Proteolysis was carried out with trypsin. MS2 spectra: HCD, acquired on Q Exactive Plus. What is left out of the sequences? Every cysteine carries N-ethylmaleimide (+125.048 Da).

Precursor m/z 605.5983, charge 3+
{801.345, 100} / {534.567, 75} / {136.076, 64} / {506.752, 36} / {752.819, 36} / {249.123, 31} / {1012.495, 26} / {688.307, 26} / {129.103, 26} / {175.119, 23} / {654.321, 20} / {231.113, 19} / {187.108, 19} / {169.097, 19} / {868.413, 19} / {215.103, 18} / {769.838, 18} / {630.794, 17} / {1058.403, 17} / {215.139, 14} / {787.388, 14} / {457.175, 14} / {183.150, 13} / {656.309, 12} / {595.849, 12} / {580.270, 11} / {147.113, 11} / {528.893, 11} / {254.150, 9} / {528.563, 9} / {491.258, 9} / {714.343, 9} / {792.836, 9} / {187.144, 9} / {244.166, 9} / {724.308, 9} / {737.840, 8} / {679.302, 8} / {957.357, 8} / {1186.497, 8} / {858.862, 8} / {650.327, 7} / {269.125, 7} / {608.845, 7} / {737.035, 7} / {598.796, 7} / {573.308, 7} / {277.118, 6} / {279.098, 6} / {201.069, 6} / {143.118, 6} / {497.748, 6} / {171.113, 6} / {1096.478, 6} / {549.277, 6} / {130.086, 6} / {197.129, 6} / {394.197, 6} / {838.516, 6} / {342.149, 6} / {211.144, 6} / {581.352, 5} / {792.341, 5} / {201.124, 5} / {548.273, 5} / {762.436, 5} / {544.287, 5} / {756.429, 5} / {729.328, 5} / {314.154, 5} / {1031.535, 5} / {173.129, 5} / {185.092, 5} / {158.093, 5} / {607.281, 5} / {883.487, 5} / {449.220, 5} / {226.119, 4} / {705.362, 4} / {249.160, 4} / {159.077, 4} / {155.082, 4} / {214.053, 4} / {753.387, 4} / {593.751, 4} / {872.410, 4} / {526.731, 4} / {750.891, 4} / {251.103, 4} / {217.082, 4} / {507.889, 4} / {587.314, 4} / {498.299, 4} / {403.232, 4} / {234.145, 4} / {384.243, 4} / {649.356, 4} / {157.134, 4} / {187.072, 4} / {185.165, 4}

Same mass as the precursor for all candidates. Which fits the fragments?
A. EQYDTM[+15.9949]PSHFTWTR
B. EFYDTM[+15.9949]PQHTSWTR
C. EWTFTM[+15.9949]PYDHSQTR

The answer is B.

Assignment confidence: 0.99
Annotated peaks:
m/z 136.076: immonium Y
m/z 506.752: y8^2+
m/z 249.123: a2
m/z 1012.495: y8
m/z 688.307: y11^2+
m/z 175.119: y1
m/z 769.838: y12^2+
m/z 630.794: y10^2+
m/z 787.388: y6
m/z 656.309: y11-64^2+
m/z 580.270: y9^2+
m/z 737.840: y12-64^2+
m/z 679.302: y11-18^2+
m/z 650.327: y5
m/z 598.796: y10-64^2+
m/z 277.118: b2
m/z 497.748: y8-18^2+
m/z 549.277: y4
m/z 394.197: y6^2+
m/z 548.273: y9-64^2+
m/z 158.093: y1-17
m/z 449.220: y7-18^2+
Apparently also in the isolation window: LCDVYGTSAR/2 at m/z 605.28, with b2 342.149, b3 457.175, y5 491.258, y6 654.321, y7 753.387, y8 868.413, y9 1096.478